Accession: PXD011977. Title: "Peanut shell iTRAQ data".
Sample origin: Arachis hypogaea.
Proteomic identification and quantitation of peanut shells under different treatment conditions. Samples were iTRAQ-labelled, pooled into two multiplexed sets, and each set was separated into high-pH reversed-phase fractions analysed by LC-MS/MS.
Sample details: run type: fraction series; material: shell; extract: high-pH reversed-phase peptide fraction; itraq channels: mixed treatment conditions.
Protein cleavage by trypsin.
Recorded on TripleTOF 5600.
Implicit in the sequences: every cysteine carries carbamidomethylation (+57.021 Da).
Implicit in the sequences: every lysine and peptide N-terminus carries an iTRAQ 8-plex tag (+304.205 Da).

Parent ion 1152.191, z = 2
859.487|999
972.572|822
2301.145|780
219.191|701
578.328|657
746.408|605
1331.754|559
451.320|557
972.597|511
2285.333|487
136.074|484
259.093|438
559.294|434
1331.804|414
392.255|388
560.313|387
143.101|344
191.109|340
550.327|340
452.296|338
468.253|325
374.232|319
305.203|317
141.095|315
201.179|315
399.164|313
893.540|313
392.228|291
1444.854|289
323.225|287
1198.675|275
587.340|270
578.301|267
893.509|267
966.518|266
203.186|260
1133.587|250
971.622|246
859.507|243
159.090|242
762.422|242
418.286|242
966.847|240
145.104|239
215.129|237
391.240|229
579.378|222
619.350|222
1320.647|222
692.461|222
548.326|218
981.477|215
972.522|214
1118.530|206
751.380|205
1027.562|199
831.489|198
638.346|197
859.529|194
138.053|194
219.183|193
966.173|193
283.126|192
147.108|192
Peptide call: SWPALLPELVSNLQK (0.99)
Modified residues: only the fixed ones
Elemental formula: C93[13C]14H175N25[15N]2O28
Cleavages seen: 9 of 14
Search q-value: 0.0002
Observed mass: 2302.367 Da
Peaks accounted for: 159.090 (immonium W) | 451.320 (y1) | 550.327 (a2) | 560.313 (b2-H2O) | 578.328 (b2) | 579.378 (y2) | 692.461 (y3) | 746.408 (b4) | 859.507 (b5) | 893.540 (y5) | 972.572 (b6) | 1198.675 (b8) | 1331.804 (y9) | 1444.854 (y10)